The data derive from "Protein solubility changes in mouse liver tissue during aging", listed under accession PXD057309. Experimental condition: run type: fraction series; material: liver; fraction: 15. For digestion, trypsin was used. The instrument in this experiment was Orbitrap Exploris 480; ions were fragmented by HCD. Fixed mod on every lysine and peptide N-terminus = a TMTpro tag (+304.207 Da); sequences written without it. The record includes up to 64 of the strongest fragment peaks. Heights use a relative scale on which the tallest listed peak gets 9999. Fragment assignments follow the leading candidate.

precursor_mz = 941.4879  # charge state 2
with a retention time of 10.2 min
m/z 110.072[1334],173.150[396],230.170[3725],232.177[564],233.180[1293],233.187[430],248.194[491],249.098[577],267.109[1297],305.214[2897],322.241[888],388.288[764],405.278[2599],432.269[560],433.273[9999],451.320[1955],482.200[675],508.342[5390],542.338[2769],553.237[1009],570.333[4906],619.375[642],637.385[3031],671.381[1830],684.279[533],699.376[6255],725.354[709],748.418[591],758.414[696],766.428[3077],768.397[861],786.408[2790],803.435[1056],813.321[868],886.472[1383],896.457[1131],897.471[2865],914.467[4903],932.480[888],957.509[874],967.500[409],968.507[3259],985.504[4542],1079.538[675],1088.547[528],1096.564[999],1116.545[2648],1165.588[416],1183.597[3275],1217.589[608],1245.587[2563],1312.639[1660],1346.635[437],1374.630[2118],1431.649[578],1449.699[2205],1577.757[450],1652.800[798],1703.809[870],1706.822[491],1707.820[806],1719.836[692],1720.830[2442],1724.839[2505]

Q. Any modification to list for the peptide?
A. No, there is none to report.

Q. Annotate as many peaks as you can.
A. imm. H (110.072), internal-HE-H2O (249.098), internal-HE (267.109), intact tag (305.214), a1 (405.278), b1 (433.273), y1 (451.320), internal-HESQ (482.200), y2 (508.342), a2 (542.338), b2 (570.333), y3-H2O (619.375), y3 (637.385), a3 (671.381), b3 (699.376), y10++ (725.354), y4-H2O (748.418), a4 (758.414), y4 (766.428), b4-H2O (768.397), b4 (786.408), a5 (886.472), b5-H2O (896.457), y5 (897.471), b5 (914.467), precursor-H2O++ (932.480), a6 (957.509), b6-H2O (967.500), y6 (968.507), b6 (985.504), y7-NH3 (1079.538), a7 (1088.547), y7 (1096.564), b7 (1116.545), y8-H2O (1165.588), y8 (1183.597), a8 (1217.589), b8 (1245.587), y9 (1312.639), a9 (1346.635), b9 (1374.630), b10 (1431.649), y10 (1449.699)

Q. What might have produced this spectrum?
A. QHESQAMEEGK
Chance of being right: 99%

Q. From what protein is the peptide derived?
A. Peptidyl-prolyl cis-trans isomerase FKBP5 (Fkbp5, Q64378), residues 441 to 451.